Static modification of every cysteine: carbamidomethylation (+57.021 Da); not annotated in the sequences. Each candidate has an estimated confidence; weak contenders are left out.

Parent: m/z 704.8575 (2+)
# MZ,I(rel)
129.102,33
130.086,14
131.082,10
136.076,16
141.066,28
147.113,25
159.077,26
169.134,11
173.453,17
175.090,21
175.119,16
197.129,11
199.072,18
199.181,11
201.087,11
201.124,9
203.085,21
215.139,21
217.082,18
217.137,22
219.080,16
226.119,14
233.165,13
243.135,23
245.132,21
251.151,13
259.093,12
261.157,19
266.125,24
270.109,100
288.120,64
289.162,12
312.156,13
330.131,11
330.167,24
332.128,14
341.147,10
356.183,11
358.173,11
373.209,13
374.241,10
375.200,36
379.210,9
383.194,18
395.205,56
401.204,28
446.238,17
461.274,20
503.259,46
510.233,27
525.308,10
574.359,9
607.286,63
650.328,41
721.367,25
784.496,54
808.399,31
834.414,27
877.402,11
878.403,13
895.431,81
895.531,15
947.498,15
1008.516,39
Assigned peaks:
- 147.113: y1 +K
- 261.157: y2 +N
- 375.200: y3 +N
- 446.238: y4 +A
- 503.259: y5 +G
- 650.328: y6 +F
- 721.367: y7 +A
- 808.399: y8 +S
- 895.431: y9 +S
- 1008.516: y10 +L
- 159.077: b2 +AS
- 288.120: b3 +E
- 401.204: b4 +L
- 129.102: y1-H2O
- 130.086: y1-NH3
- 358.173: y3-NH3
- 878.403: y9-NH3
- 141.066: b2-H2O
- 270.109: b3-H2O
- 383.194: b4-H2O
- 131.082: a2
- 373.209: a4
- 199.072: SE-H2O internal
- 201.124: LS internal
- 215.139: EL-CO internal
- 217.082: SE internal
- 243.135: EL internal
- 312.156: SEL-H2O internal
- 330.167: SEL internal
Candidates, best first:
- ASELLSSAFGANNK, probability 99%
Formula: C60H97N17O22; Monoisotopic mass: 1407.6994 Da; Precursor mass error: +0.7 ppm; Matched intensity: 56%; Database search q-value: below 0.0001; From protein: Hep/Hag repeat protein (HMPREF0397_2100, D5RFW5); Taxon: Fusobacterium nucleatum; Precursor neutral mass: 1407.700 Da
Looks chimeric with: IMIHQPLISGGLK [z=2] - b2 245.132, y4 374.241, y5 461.274, y6 574.359, y8 784.496

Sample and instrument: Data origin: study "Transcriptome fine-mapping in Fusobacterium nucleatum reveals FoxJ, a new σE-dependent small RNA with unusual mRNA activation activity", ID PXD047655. Sample organism: Fusobacterium nucleatum subsp. nucleatum ATCC 23726. Recorded for this sample: strain: ATCC 23726; material: cells; genome: NZ_CP028109.1. Protein digestion was performed with trypsin. Note that the data were acquired on Orbitrap Fusion with HCD fragmentation.